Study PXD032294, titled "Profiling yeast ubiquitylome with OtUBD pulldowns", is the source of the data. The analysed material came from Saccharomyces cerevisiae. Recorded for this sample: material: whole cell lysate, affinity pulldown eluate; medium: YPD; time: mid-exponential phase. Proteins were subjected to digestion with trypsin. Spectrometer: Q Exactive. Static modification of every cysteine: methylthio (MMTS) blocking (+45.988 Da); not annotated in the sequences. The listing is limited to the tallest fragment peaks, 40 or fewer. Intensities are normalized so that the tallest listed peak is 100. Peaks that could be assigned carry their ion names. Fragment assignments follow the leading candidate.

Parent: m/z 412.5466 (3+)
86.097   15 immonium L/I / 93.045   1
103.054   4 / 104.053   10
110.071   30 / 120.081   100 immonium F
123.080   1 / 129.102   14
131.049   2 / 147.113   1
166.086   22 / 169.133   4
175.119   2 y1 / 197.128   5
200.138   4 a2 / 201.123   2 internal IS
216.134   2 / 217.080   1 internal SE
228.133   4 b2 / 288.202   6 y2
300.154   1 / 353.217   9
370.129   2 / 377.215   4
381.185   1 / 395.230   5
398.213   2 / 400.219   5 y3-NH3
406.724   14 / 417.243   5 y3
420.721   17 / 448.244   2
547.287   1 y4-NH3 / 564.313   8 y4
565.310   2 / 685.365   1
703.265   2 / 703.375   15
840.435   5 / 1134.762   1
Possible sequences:
- NISEEVFELR (prob. 99%)
Mass error: -1.1 ppm | From protein: Manganese transporter SMF1 (SMF1, P38925) | Position in protein: 22-31 | Neutral mass: 1234.618 Da